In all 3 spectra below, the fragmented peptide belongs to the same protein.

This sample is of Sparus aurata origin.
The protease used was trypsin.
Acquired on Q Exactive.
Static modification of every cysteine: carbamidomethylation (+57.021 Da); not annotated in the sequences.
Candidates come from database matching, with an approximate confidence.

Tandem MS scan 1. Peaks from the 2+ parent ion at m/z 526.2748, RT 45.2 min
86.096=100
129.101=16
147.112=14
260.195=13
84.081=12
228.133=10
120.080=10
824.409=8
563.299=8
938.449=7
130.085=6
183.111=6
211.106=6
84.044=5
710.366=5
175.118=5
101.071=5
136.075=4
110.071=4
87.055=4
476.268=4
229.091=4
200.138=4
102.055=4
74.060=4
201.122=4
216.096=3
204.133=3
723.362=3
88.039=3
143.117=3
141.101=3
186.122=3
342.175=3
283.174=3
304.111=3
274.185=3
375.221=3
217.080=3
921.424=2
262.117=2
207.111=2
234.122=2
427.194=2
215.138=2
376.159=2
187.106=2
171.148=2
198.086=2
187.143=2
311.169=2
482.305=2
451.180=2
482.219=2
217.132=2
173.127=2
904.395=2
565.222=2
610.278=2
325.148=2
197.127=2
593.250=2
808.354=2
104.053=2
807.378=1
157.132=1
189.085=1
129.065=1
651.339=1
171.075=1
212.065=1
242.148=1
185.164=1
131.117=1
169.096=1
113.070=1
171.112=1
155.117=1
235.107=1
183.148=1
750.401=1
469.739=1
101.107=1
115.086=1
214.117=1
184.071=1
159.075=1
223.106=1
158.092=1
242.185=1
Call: INNFSTDIK [0.99]
What each peak is:
86.096 → immonium L/I
129.101 → y1-H2O
147.112 → y1
260.195 → y2
84.081 → immonium K-NH3
228.133 → b2
120.080 → immonium F
824.409 → y7
563.299 → y5
938.449 → y8
130.085 → y1-NH3
211.106 → b2-NH3
710.366 → y6
87.055 → immonium N
476.268 → y4
229.091 → internal-NN
200.138 → a2
74.060 → immonium T
88.039 → immonium D
342.175 → b3
304.111 → internal-STD
375.221 → y3
217.080 → internal-TD
921.424 → y8-NH3
262.117 → internal-NF
207.111 → internal-FS-CO
234.122 → internal-NF-CO
376.159 → internal-NNF
451.180 → internal-FSTD
325.148 → b3-NH3
807.378 → y7-NH3
189.085 → internal-ST
171.075 → internal-ST-H2O
235.107 → internal-FS
101.107 → immonium K
242.185 → y2-H2O

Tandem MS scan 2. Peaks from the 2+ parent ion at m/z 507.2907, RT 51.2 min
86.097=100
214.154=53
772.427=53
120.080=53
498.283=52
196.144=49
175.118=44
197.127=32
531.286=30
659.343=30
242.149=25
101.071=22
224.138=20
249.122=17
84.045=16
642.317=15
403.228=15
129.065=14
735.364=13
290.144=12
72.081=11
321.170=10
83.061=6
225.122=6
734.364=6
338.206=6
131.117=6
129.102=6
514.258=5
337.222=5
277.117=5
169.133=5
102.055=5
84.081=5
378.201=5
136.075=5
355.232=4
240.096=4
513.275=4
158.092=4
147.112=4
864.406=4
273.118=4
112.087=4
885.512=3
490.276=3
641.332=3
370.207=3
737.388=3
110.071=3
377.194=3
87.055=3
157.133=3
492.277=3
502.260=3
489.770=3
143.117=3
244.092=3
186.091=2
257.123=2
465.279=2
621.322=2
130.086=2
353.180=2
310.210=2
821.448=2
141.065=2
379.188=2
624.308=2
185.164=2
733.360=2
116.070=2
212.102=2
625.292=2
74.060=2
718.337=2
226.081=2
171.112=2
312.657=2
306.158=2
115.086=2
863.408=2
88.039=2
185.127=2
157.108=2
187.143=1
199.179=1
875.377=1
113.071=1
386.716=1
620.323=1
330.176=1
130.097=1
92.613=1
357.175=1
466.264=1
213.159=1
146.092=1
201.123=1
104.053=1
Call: QILQQLDR [0.99]
What each peak is:
86.097 → immonium L/I
214.154 → a2
772.427 → y6
498.283 → precursor-H2O 2+
175.118 → y1
531.286 → y4
659.343 → y5
242.149 → b2
101.071 → a1
224.138 → b2-H2O
84.045 → immonium Q-NH3
642.317 → y5-NH3
403.228 → y3
290.144 → y2
321.170 → y5-H2O 2+
225.122 → b2-NH3
338.206 → b3-NH3
514.258 → y4-NH3
337.222 → b3-H2O
378.201 → y6-NH3 2+
355.232 → b3
513.275 → y4-H2O
158.092 → y1-NH3
273.118 → y2-NH3
112.087 → immonium R-NH3
885.512 → y7
641.332 → y5-H2O
370.207 → internal-LQQ
257.123 → internal-QQ
465.279 → b4-H2O
821.448 → b7-H2O
88.039 → immonium D
157.108 → y1-H2O
386.716 → y6 2+
330.176 → y5 2+
357.175 → internal-QLD
466.264 → b4-NH3

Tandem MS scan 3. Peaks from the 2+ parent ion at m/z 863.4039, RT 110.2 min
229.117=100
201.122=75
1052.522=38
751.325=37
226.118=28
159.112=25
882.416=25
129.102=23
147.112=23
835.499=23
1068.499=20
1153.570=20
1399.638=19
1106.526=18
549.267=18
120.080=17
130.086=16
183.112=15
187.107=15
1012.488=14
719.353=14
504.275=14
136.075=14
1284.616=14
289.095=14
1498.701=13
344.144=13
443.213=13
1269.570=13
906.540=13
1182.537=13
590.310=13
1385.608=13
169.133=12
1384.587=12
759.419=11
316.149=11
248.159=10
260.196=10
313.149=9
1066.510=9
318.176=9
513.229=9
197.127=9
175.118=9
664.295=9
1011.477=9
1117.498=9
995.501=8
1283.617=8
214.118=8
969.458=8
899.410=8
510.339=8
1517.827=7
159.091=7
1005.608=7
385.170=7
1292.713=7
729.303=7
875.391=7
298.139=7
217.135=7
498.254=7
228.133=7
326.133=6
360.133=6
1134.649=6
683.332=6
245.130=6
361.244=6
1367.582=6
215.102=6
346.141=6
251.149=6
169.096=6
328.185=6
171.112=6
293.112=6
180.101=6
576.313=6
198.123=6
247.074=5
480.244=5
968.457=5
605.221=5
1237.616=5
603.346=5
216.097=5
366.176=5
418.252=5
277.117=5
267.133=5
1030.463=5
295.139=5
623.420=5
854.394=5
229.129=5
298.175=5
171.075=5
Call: IDIDSNGFISDCELK [0.99]
What each peak is:
229.117 → b2
201.122 → a2
751.325 → y6
129.102 → y1-H2O
147.112 → y1
1068.499 → y9
549.267 → y4
120.080 → immonium F
130.086 → y1-NH3
344.144 → internal-DID
1269.570 → y11
1182.537 → y10
1384.587 → y12
316.149 → internal-IDS
260.196 → y2
664.295 → y5
1011.477 → y8
298.139 → internal-IDS-H2O
1367.582 → y12-NH3
854.394 → precursor-H2O 2+
Looks chimeric with: VNTTMNGHLPFAVVGSTEEVSVGNK [z=3] - b2 214.118, y3 318.176, y5 504.275, y6 603.346, b9 968.457, y11 1106.526, b12 1283.617

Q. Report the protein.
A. Plastin-3 (PLS3, A0A671X3I5).

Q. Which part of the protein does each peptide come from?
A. IDIDSNGFISDCELK (23-37), QILQQLDR (54-61), INNFSTDIK (288-296).

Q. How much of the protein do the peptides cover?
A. That is 32 of 630 residues, so 5%.